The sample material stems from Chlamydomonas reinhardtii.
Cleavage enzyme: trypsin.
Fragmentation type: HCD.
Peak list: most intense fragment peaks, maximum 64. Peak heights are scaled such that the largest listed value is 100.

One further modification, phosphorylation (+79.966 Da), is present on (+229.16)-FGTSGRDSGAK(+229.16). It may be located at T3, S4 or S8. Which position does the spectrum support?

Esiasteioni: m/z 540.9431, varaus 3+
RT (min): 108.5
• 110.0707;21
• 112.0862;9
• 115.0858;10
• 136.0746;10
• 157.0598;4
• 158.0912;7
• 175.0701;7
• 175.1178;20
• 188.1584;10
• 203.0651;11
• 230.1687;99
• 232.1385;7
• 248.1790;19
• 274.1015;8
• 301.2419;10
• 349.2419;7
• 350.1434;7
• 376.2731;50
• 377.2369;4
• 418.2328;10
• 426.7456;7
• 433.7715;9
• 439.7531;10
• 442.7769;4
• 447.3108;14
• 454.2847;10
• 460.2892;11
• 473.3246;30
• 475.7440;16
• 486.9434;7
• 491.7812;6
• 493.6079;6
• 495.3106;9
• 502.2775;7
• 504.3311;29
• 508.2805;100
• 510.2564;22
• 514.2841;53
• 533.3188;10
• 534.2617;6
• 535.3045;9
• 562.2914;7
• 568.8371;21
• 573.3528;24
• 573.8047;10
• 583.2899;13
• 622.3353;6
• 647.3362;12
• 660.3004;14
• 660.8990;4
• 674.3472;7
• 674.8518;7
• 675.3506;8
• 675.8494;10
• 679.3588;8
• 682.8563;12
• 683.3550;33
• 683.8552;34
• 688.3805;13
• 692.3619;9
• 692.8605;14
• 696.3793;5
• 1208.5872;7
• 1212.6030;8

With the modification on S8 there is a fit to b6^2 at 418.2328, b7^2 at 475.7440 and b5 at 679.3588; with it on S4 there is not. The modification must be on S8, not on T3, to fit b6^2 at 418.2328, b7^2 at 475.7440 and b3 at 535.3045. Site assignment: S8 ((+229.16)-FGTSGRDS(+79.97)GAK(+229.16)).

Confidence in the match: 99%
Peak assignments:
- immonium R-17, 112.0862
- tag ion, 230.1687
- a1, 349.2419
- y1, 376.2731
- b1, 377.2369
- b6^2, 418.2328
- y2, 447.3108
- b7^2, 475.7440
- y3, 504.3311
- precursor-98^3, 508.2805
- b8-98^2, 510.2564
- b3, 535.3045
- y4-98, 573.3528
- y10-98^2, 573.8047
- b4, 622.3353
- b5, 679.3588
- y5-98, 688.3805